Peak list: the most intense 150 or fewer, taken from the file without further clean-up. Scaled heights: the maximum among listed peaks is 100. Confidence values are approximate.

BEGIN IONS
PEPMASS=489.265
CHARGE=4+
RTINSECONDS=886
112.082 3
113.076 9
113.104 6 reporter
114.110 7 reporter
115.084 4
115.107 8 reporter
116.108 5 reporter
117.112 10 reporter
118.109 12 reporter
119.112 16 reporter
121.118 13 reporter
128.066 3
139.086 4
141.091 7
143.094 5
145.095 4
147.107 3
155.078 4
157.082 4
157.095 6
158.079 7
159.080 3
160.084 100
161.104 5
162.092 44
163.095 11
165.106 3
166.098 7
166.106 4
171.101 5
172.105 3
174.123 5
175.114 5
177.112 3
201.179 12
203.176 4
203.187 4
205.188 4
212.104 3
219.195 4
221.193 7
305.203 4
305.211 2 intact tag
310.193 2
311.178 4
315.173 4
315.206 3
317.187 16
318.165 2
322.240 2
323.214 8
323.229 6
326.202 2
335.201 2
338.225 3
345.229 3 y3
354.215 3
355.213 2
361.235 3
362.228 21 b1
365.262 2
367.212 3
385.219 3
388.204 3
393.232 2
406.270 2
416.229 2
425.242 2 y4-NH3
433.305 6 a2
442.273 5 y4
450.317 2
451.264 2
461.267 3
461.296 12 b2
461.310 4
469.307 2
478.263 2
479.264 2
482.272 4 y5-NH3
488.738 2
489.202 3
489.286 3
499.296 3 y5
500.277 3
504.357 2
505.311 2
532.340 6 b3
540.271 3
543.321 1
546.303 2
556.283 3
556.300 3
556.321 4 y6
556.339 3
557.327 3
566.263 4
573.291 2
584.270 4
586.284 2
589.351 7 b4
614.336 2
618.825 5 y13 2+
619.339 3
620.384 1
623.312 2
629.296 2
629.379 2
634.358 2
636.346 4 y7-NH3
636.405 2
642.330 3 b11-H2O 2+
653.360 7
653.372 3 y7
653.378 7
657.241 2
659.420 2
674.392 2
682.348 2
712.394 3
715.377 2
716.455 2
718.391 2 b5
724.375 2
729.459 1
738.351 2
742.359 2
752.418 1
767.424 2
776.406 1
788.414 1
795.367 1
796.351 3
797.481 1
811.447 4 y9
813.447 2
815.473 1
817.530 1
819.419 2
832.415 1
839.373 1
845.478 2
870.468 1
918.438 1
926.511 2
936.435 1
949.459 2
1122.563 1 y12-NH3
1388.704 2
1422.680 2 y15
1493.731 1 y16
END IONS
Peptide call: (+304.21)-GVAGEPGRDGTPGGPGIR
Est. probability: 0.99
Molecular formula: C75[13C]7H136N27[15N]O27
Monoisotopic mass: 1953.0335 Da
Backbone bonds with an ion: 11 of 17
Protein match: Collagen alpha-1(III) chain (Col3a1, P08121)
Species: Mus musculus
Neutral mass: 1953.031 Da

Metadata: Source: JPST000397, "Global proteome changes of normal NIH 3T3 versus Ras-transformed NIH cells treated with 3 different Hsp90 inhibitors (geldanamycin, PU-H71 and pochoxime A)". The sample derives from Mus musculus. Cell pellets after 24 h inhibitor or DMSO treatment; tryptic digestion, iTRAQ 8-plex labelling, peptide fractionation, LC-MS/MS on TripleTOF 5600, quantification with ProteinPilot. Recorded for this sample: material: cultured fibroblast cells; time: 24 h treatment; medium: DMEM with 10% fetal bovine serum; mixed in run: normal NIH-3T3 and Ras-transformed NIH-3T3 cells treated with vehicle (DMSO), geldanamycin, PU-H71 or pochoxime A. Digestion protease: trypsin. For these measurements the instrument was TripleTOF 5600.